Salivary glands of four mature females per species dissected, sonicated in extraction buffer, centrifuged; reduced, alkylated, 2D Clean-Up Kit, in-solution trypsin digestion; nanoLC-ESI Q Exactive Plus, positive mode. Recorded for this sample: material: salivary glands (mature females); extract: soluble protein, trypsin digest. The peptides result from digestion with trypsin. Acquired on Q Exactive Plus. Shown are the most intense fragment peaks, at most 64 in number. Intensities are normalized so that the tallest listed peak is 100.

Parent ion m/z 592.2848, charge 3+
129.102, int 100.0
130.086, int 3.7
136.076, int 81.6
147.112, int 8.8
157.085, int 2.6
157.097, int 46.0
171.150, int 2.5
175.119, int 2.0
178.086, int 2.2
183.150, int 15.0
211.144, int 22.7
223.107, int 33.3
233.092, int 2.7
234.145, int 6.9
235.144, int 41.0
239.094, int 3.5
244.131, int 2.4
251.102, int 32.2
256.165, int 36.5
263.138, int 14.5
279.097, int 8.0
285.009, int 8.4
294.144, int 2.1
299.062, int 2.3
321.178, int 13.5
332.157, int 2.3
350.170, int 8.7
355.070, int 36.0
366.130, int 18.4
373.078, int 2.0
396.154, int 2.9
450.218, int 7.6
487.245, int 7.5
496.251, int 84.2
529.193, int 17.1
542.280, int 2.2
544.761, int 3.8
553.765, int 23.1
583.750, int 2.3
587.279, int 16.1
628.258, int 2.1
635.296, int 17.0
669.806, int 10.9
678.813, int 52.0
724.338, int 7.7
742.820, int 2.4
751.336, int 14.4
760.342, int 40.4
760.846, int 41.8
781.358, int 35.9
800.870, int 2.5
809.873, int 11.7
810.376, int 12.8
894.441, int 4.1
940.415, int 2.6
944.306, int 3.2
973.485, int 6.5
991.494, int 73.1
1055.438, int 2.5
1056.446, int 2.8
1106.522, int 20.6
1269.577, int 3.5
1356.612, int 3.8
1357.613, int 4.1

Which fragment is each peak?
- y1, 147.112
- y2, 234.145
- y3, 321.178
- y4, 450.218
- y5, 587.279
- y5^2, 294.144
- y6, 724.338
- y7, 781.358
- y8, 894.441
- y9, 991.494
- y9^2, 496.251
- y10, 1106.522
- y10^2, 553.765
- y11, 1269.577
- y11^2, 635.296
- y12, 1356.612
- y12^2, 678.813
- y13^2, 760.342
- y14^2, 809.873
- b2, 157.097
- b3, 256.165
- y1-17, 130.086
- y9-18, 973.485
- y9-18^2, 487.245
- y10-18^2, 544.761
- y12-18^2, 669.806
- y13-18^2, 751.336
- y14-18^2, 800.870
- a2, 129.102
- int PI-28, 183.150
- int PI, 211.144
- int YS-28, 223.107
- int YS-18, 233.092
- int VY-28, 235.144
- int YS, 251.102
- int VY, 263.138
- int YD, 279.097
- int VYS, 350.170
- int SYD, 366.130
- int YSYD, 529.193
- int PIGHH, 542.280
- immonium Y, 136.076
- y13^2 iso1, 760.846
- y14^2 iso1, 810.376
- y12 iso1, 1357.613

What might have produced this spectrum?
- GVVYSYDPIGHHESSK, probability 0.99

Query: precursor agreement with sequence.
Calculated m/z 592.2847 implies an error of +0.2 ppm.

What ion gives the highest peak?
m/z 129.102 is assigned as a2, that is, the first 2 residues (GV), charge 1+, minus CO.

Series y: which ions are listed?
y1, y2, y3, y4, y5, y6, y7, y8, y9, y10, y11, y12, y13 and y14.